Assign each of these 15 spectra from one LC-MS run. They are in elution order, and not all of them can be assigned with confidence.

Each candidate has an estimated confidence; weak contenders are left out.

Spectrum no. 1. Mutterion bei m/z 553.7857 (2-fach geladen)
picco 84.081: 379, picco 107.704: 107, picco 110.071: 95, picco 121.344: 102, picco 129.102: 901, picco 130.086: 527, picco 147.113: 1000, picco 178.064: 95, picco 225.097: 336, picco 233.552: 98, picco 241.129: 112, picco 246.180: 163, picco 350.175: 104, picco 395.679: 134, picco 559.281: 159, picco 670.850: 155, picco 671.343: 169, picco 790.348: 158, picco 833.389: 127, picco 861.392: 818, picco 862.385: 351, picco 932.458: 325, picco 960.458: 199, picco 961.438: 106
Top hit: TRVSDC(+57.02)AAVK, fairly high
Monoisotopic mass: 1105.5550 Da
Mass error: +1.7 ppm
Assignments: y1 (147.113); y1-H2O (129.102); b8 (861.392); y1-NH3 (130.086); imm. K-NH3 (84.081); a9 (932.458); b9 (960.458); y2 (246.180); b5 (559.281); b7 (790.348); b7^2 (395.679); a8 (833.389); b2-NH3 (241.129)

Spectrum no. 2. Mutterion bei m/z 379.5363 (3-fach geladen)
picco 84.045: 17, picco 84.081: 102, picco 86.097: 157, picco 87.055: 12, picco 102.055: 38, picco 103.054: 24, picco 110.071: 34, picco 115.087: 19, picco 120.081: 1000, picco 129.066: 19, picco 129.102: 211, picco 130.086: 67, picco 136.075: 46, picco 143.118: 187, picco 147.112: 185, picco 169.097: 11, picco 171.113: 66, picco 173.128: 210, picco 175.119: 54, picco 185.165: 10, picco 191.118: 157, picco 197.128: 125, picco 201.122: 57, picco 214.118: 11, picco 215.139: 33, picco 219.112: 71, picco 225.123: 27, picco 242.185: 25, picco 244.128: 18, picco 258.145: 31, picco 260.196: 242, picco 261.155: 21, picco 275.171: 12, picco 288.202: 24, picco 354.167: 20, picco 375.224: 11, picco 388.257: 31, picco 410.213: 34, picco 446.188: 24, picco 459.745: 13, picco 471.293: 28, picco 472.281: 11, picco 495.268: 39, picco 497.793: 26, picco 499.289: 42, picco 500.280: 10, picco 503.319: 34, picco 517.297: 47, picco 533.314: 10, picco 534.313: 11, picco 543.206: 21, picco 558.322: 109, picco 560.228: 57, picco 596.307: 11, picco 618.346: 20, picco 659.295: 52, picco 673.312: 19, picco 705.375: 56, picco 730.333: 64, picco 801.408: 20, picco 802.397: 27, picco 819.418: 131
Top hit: KQYEAEIQK, medium
Assignments: b2-H2O^2 (120.081); y1-H2O (129.102); y1 (147.112); imm. L/I (86.097); imm. K-NH3 (84.081); y1-NH3 (130.086); y4 (517.297); imm. Y (136.075); y4-H2O (499.289); imm. E (102.055); y2-NH3 (258.145); y3 (388.257); imm. E-H2O (84.045); y2 (275.171); y4-NH3 (500.280)

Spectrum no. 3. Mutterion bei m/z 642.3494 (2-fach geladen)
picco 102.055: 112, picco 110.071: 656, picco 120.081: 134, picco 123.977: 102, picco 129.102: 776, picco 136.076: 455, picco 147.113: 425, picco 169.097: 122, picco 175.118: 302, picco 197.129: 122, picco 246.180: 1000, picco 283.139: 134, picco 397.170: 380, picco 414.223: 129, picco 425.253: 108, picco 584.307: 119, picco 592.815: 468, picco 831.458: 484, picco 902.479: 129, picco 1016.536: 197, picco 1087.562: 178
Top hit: VPANAGSATITGPK, fairly high
Monoisotopic mass: 1282.6881 Da
Mass error: -3.0 ppm
Assignments: y1-H2O (129.102); y9 (831.458); y13^2 (592.815); y1 (147.113); y11 (1016.536); y12 (1087.562); internal-PAN (283.139); y10 (902.479); b2 (197.129); y13-NH3^2 (584.307)

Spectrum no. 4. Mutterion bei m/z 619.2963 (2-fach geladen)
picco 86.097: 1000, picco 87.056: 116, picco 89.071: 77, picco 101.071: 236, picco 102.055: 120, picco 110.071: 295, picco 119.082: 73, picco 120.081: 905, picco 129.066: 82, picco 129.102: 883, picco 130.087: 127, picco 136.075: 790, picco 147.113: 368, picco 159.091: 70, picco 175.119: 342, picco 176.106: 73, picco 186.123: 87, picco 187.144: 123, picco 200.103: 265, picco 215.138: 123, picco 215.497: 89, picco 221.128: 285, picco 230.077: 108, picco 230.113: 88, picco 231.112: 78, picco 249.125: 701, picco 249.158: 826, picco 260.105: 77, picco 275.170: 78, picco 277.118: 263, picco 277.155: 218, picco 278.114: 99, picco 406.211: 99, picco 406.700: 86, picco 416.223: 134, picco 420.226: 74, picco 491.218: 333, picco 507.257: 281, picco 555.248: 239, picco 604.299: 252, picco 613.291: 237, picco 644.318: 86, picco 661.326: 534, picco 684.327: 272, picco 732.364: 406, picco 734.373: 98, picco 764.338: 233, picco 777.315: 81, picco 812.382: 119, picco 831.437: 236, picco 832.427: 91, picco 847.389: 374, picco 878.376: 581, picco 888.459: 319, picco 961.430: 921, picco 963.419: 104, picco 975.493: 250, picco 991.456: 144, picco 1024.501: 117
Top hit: FEEQQAVMQK, low
Assignments: imm. F (120.081); y1-H2O (129.102); a2 (249.125); y1 (147.113); b2 (277.118); imm. Q (101.071); y1-NH3 (130.087); imm. E (102.055); b8 (963.419); y3 (406.211); y7 (832.427); y2 (275.170)
Another precursor seems to contribute: GGGKPESAQASGPNISC(+57.02)LK (3+, m/z 619.97): y3 (420.226); y4 (507.257); b7 (613.291); b8 (684.327); b9 (812.382); y7 (831.437); y8 (888.459); y9 (975.493)

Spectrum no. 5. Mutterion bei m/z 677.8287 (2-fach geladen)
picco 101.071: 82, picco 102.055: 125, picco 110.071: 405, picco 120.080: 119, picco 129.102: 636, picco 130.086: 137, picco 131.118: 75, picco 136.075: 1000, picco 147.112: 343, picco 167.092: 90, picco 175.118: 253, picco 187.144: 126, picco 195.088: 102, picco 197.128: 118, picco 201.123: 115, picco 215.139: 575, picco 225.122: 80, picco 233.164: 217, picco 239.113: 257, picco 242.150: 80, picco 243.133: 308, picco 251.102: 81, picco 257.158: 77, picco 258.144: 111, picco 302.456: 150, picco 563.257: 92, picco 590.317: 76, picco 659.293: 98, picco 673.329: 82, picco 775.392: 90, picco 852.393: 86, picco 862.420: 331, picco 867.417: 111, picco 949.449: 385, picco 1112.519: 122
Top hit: ELYSSNASDLQK, high
Monoisotopic mass: 1353.6412 Da
Mass error: +1.2 ppm
Assignments: imm. Y (136.075); y1-H2O (129.102); a2 (215.139); y9 (949.449); y1 (147.112); y8 (862.420); b2 (243.133); y1-NH3 (130.086); a1 (102.055); y10 (1112.519); y2-NH3 (258.144); y7 (775.392); imm. Q (101.071); internal-YS (251.102); b2-H2O (225.122); internal-LQ (242.150); y2-H2O (257.158); y5 (590.317)

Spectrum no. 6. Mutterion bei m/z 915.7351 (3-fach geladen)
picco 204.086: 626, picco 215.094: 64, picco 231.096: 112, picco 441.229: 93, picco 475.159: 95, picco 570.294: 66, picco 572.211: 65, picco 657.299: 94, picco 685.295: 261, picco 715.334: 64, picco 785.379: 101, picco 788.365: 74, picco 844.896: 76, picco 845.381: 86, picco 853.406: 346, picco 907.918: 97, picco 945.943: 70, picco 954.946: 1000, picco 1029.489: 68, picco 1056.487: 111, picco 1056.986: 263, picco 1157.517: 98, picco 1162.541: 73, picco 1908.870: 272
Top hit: unidentified

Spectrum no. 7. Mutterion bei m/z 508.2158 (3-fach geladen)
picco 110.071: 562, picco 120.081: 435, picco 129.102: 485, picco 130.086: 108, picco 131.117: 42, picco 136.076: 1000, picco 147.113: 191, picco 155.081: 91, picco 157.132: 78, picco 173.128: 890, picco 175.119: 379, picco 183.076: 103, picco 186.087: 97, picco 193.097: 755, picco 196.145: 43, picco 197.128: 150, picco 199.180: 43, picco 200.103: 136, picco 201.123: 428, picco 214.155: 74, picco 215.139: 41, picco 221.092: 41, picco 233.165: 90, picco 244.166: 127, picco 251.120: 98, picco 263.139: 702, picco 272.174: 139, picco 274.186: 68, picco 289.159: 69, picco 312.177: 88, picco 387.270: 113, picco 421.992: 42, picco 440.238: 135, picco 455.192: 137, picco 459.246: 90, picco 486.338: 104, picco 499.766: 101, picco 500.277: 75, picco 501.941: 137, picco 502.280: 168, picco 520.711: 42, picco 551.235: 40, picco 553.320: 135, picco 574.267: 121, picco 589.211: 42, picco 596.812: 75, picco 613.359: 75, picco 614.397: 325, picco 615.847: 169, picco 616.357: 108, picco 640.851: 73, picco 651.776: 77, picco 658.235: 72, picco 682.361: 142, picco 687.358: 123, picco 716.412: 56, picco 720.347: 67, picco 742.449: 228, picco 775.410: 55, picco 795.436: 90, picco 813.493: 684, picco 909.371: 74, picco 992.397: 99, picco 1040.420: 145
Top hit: unassigned

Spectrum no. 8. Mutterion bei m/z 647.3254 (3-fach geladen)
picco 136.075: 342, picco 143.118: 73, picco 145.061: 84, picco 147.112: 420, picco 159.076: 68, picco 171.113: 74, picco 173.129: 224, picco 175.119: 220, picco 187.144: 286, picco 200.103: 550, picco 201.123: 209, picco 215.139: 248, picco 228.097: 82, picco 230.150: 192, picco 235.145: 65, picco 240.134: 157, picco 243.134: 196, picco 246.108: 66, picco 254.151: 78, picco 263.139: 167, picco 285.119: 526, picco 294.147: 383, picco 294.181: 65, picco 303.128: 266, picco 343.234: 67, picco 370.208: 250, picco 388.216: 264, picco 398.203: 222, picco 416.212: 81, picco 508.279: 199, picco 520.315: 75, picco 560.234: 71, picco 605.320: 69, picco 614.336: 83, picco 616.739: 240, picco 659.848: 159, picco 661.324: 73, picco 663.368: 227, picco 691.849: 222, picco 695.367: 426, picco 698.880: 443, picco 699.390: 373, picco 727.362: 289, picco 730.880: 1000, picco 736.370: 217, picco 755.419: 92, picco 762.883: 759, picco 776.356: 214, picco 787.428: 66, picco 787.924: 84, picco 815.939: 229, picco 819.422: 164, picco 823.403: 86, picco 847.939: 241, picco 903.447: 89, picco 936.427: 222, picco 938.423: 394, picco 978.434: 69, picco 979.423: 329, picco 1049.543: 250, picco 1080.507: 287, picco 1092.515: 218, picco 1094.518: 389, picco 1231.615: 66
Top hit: unknown
Some peaks fit a peptide that may have been co-isolated: VTGVDSPMPYTK (2+, m/z 647.82): y1 (147.112); b2 (201.123); y4 (508.279); y6 (736.370); y7 (823.403); y8 (938.423); y10 (1094.518)

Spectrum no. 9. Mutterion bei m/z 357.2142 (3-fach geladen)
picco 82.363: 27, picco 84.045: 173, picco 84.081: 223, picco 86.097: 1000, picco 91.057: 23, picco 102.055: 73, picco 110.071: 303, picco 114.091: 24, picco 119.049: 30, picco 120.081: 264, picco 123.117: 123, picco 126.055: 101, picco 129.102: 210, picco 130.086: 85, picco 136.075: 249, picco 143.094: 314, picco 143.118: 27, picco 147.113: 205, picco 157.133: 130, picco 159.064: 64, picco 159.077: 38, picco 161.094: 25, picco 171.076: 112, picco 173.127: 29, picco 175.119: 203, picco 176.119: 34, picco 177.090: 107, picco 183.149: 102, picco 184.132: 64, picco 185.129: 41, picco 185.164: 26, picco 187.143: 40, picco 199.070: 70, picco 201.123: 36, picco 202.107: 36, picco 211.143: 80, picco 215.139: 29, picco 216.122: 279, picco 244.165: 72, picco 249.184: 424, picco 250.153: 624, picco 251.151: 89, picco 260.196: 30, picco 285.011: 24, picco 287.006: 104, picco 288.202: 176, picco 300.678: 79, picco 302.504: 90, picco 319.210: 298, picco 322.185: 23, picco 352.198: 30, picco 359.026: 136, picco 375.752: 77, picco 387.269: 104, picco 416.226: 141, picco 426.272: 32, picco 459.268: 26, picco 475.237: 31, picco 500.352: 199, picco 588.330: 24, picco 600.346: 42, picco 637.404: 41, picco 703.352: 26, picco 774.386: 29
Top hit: unknown

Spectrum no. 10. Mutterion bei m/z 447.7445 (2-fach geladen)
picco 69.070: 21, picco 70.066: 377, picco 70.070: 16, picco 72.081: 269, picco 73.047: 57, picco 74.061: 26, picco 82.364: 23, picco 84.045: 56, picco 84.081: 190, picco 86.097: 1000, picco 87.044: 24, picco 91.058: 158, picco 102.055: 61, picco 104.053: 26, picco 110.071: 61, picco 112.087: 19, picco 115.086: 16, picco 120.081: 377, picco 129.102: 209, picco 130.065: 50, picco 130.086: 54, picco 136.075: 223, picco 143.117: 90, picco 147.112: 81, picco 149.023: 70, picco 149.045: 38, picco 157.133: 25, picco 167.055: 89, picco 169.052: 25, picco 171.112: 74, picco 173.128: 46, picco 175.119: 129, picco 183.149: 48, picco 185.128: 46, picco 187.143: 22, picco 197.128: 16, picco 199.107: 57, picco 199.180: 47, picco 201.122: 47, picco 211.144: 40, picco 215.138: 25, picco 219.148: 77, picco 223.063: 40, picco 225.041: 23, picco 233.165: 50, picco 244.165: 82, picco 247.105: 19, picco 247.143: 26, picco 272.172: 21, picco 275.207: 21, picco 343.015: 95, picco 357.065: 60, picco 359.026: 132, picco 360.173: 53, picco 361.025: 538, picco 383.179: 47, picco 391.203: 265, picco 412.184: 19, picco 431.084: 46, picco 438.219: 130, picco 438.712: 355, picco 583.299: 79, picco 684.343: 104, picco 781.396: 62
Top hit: IPTNFFR, low
Assignments: imm. L/I (86.097); imm. P (70.066); imm. F (120.081); y6^2 (391.203); y1 (175.119); y5 (684.343); y4 (583.299); y6 (781.396); a2 (183.149); b2 (211.144); imm. T (74.061); imm. R-NH3 (112.087)

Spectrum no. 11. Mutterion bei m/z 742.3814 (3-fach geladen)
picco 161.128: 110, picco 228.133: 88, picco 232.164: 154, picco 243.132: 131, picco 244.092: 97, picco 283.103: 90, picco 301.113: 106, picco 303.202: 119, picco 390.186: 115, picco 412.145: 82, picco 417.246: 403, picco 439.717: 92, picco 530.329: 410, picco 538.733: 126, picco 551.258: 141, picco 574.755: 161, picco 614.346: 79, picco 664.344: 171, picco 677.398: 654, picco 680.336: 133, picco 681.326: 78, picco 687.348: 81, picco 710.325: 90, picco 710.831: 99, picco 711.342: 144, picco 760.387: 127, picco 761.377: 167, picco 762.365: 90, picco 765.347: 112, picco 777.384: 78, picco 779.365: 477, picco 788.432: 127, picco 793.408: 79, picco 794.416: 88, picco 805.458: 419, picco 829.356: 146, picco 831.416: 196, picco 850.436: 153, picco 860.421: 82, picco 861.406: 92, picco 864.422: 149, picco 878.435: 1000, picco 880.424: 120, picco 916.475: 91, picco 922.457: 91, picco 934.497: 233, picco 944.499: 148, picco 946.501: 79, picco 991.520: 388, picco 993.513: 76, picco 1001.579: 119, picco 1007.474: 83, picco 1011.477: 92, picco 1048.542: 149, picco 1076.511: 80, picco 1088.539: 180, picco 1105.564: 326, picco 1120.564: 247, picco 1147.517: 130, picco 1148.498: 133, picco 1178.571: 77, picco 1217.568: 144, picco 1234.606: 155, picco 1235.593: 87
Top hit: unassigned

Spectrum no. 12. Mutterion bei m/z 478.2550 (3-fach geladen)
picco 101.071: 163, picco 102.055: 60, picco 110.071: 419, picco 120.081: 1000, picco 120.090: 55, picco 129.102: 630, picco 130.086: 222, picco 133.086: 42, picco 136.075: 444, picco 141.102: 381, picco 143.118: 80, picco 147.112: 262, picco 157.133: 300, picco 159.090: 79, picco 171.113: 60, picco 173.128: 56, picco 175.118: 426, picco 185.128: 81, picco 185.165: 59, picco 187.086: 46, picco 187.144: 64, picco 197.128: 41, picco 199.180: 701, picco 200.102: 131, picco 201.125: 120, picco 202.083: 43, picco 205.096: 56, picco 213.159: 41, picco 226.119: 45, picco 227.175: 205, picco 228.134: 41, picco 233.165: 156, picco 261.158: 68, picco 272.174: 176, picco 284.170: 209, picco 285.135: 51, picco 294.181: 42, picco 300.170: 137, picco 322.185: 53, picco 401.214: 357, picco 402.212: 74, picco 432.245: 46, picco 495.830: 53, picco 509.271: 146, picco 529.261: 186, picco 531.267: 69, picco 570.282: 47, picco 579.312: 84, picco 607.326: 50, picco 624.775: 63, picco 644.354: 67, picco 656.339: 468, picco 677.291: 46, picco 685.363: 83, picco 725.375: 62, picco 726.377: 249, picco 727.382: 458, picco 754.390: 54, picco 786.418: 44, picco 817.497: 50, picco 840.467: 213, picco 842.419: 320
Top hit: unassigned

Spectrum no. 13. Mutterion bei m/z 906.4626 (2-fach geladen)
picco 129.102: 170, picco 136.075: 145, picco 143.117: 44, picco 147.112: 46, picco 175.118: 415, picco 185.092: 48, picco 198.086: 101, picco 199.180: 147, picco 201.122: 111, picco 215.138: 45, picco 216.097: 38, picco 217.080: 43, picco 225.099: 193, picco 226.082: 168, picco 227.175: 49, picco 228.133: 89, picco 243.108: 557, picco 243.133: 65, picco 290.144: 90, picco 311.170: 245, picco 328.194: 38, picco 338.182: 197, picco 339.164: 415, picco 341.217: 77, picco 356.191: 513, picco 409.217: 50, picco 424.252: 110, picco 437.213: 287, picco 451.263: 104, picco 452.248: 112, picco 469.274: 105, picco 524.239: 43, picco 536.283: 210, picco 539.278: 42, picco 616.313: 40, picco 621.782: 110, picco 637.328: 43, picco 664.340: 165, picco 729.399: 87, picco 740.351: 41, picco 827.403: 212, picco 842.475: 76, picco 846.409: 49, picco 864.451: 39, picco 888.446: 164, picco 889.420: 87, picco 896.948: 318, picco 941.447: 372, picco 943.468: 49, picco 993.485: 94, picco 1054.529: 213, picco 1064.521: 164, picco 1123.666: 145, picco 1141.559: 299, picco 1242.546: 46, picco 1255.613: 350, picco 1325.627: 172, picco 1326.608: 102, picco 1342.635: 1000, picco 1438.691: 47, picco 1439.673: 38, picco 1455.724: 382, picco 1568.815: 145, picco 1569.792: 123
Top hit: no confident match

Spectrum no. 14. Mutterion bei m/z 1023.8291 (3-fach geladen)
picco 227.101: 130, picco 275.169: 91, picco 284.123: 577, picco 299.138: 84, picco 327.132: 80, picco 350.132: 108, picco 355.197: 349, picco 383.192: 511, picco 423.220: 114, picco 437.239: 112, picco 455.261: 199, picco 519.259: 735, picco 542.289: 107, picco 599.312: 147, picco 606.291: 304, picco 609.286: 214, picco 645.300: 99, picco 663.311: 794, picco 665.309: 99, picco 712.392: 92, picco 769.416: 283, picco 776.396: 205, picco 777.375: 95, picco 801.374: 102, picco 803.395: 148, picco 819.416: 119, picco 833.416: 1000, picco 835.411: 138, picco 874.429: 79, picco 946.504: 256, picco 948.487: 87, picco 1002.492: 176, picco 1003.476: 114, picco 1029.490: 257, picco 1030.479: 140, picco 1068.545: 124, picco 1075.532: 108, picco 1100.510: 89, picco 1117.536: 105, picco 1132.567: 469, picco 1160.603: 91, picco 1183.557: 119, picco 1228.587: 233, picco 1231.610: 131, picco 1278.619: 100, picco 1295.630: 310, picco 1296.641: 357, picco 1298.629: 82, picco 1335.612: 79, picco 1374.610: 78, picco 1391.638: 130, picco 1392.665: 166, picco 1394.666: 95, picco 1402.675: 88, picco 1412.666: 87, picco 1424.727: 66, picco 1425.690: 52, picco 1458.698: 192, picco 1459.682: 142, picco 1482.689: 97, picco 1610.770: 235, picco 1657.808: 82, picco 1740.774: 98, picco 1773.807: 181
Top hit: no confident match

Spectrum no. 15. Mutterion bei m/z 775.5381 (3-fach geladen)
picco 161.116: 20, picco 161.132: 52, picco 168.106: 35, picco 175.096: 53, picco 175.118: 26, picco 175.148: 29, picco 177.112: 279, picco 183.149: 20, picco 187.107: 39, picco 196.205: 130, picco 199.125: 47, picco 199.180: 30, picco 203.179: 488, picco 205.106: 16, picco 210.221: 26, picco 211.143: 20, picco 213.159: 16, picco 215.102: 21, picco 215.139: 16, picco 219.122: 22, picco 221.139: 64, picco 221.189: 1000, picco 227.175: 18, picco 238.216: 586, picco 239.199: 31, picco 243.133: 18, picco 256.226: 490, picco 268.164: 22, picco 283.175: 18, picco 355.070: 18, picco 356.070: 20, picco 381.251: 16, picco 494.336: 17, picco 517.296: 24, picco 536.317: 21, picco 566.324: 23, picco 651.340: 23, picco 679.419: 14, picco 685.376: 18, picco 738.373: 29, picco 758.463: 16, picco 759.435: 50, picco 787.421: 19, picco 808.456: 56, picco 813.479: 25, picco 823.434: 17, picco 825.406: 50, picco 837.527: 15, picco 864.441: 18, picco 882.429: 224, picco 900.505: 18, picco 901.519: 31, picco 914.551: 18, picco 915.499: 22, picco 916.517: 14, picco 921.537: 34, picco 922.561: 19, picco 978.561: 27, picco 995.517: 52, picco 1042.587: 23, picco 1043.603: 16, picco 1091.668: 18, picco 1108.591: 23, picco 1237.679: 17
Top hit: none found

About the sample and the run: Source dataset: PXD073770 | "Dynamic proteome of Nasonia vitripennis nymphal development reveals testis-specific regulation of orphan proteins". Sample origin: Nasonia vitripennis. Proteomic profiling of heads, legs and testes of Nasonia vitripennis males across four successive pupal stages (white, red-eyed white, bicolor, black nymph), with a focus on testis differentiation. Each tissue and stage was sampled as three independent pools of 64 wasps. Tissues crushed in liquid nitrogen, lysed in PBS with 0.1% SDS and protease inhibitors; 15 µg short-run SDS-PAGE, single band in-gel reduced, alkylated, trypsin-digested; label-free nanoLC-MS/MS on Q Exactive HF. The enzyme used for digestion was trypsin. MS used: Q Exactive HF.